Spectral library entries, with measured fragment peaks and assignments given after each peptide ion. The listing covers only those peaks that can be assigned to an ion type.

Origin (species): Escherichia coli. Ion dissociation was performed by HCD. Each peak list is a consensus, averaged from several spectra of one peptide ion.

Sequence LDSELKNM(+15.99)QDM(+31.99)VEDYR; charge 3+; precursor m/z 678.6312
101.071 = 6 <immonium Q>
102.055 = 5 <immonium E>
136.076 = 24 <immonium Y>
175.120 = 27 <y1>
189.087 = 7 <int(SE-CO)>
201.124 = 50 <a2>
203.068 = 4 <int(DS)>
217.082 = 16 <int(SE)>
229.118 = 61 <b2>
242.186 = 7 <int(LK)>
298.140 = 6 <b3-H2O>
314.099 = 7 <int(DSE-H2O)>
316.152 = 7 <b3>
321.154 = 4 <y2-NH3>
330.166 = 6 <int(SEL)>
332.110 = 9 <int(DSE)>
338.182 = 100 <y2>
427.184 = 9 <b4-H2O>
445.193 = 10 <b4>
453.209 = 14 <y3>
582.251 = 27 <y4>
669.340 = 6 <b6-NH3>
681.314 = 13 <y5>
706.805 = 6 <y11-CH4SO 2+>
707.300 = 7 <y11-CH4SO 2+ 13C>
738.808 = 24 <y11 2+>
763.348 = 8 <y12-CH4SO 2+>
763.851 = 8 <y12-CH4SO 2+ 13C>
786.847 = 7 <y12-NH3 2+>
795.351 = 26 <y12 2+>
844.345 = 22 <y6>
851.369 = 5 <y13-NH3 2+>
859.870 = 5 <y13 2+>
860.377 = 7 <y13 2+ 13C>
871.383 = 18 <y14-CH4SO 2+>
894.874 = 11 <y14-NH3 2+>
903.385 = 39 <y14 2+>
928.904 = 8 <y15-CH4SO 2+>
952.388 = 14 <y15-NH3 2+>
959.373 = 20 <y7>
960.906 = 18 <y15 2+>
961.393 = 31 <y15 2+ 13C>
1070.413 = 5 <y8-NH3>
1087.435 = 9 <y8>
1170.485 = 5 <y9-CH4SO>
1234.459 = 5 <y9>
1284.509 = 8 <y10-CH4SO>
1348.525 = 11 <y10>
1349.507 = 7 <y10 13C>
Est. probability: 99%

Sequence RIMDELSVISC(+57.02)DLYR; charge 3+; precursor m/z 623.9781
102.055 = 6 <immonium E>
104.053 = 3 <immonium M>
133.043 = 3 <immonium C(cam)>
136.076 = 17 <immonium Y>
158.092 = 3 <y1-NH3>
159.113 = 6 <int(SV-CO)>
175.119 = 23 <y1>
185.165 = 22 <int(VI-CO)>
187.108 = 5 <int(SV)>
213.160 = 7 <int(VI)>
215.139 = 3 <int(EL-CO)>
229.117 = 3 <int(DL)>
243.133 = 3 <int(EL)>
321.156 = 3 <y2-NH3>
338.183 = 9 <y2>
363.096 = 5 <int(SC(+57.02)D)>
407.181 = 4 <y6 2+>
414.208 = 15 <b7-H2O 2+>
423.213 = 7 <b7 2+>
451.266 = 12 <y3>
516.257 = 14 <b4>
566.293 = 17 <y4>
645.301 = 35 <b5>
726.321 = 26 <y5>
730.389 = 5 <a6>
758.389 = 16 <b6>
813.355 = 100 <y6>
827.407 = 47 <b7-H2O>
845.419 = 35 <b7>
916.490 = 21 <a8>
926.440 = 54 <y7>
944.487 = 46 <b8>
1025.505 = 8 <y8>
1029.565 = 4 <a9>
1057.565 = 4 <b9>
1112.540 = 10 <y9>
Est. probability: 99%

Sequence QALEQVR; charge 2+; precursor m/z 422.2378
101.072 = 8 <a1>
102.055 = 8 <immonium E>
112.087 = 7 <immonium R-NH3>
157.134 = 4 <int(AL-CO)>
158.093 = 9 <y1-NH3>
172.108 = 9 <a2>
175.119 = 52 <y1>
182.093 = 19 <b2-H2O>
183.077 = 8 <b2-NH3>
185.128 = 3 <int(AL)>
200.104 = 6 <b2>
200.139 = 3 <int(QV-CO)>
215.139 = 8 <int(LE-CO)>
228.135 = 4 <int(QV)>
243.134 = 8 <int(LE)>
274.187 = 14 <y2>
295.178 = 3 <b3-H2O>
296.162 = 4 <b3-NH3>
313.188 = 3 <b3>
322.690 = 3 <y5 2+>
385.219 = 6 <y3-NH3>
402.245 = 32 <y3>
413.233 = 100 <precursor-H2O 2+>
424.217 = 3 <b4-H2O>
513.278 = 13 <y4-H2O>
514.263 = 6 <y4-NH3>
531.288 = 49 <y4>
552.278 = 4 <b5-H2O>
644.373 = 45 <y5>
715.412 = 12 <y6>
716.405 = 4 <y6 13C>
Est. probability: 99%

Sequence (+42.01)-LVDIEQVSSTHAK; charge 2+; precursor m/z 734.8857
101.071 = 9 <immonium Q>
102.055 = 9 <immonium E>
110.072 = 33 <immonium H>
128.107 = 75 <a1>
129.102 = 48 <y1-H2O>
130.086 = 8 <y1-NH3>
147.113 = 14 <y1>
169.097 = 6 <int(VS-H2O)>
187.107 = 3 <int(VS)>
201.123 = 17 <y2-NH3>
215.103 = 28 <int(VD)>
215.139 = 7 <int(IE-CO)>
218.150 = 9 <y2>
227.176 = 80 <a2>
228.135 = 4 <int(QV)>
229.118 = 8 <int(DI)>
230.115 = 3 <int(EQ-CO)>
237.160 = 16 <b2-H2O>
243.134 = 4 <int(IE)>
255.170 = 29 <b2>
258.108 = 6 <int(EQ)>
328.187 = 8 <int(VDI)>
355.208 = 13 <y3>
358.162 = 6 <int(DIE)>
370.197 = 100 <b3>
455.288 = 8 <a4>
456.254 = 6 <y4>
483.281 = 17 <b4>
543.287 = 12 <y5>
550.287 = 3 <y10 2+>
607.804 = 6 <y11 2+>
612.322 = 13 <b5>
630.321 = 48 <y6>
657.343 = 6 <y12 2+>
723.357 = 17 <b6-NH3>
725.877 = 22 <precursor-H2O 2+>
726.369 = 17 <precursor-NH3 2+>
729.391 = 29 <y7>
740.383 = 9 <b6>
839.445 = 12 <b7>
840.417 = 13 <y8-NH3>
857.447 = 33 <y8>
968.471 = 8 <y9-H2O>
986.490 = 65 <y9>
1099.573 = 20 <y10>
1196.585 = 6 <y11-H2O>
1197.585 = 6 <y11-NH3>
1214.601 = 68 <y11>
Est. probability: 99%

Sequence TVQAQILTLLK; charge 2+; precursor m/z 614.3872
86.097 = 100 <immonium L/I>
101.072 = 32 <immonium Q>
129.102 = 21 <y1-H2O>
130.087 = 10 <y1-NH3>
147.113 = 21 <y1>
173.129 = 81 <a2>
183.113 = 3 <b2-H2O>
201.124 = 28 <b2>
260.197 = 7 <y2>
313.188 = 5 <int(AQI)>
328.162 = 4 <int(QAQ)>
329.183 = 7 <b3>
373.281 = 4 <y3>
474.330 = 10 <y4>
505.324 = 13 <y9-H2O 2+>
587.414 = 11 <y5>
700.498 = 6 <y6>
828.554 = 6 <y7>
899.593 = 12 <y8>
1010.624 = 5 <y9-NH3>
1027.652 = 12 <y9>
Est. probability: 99%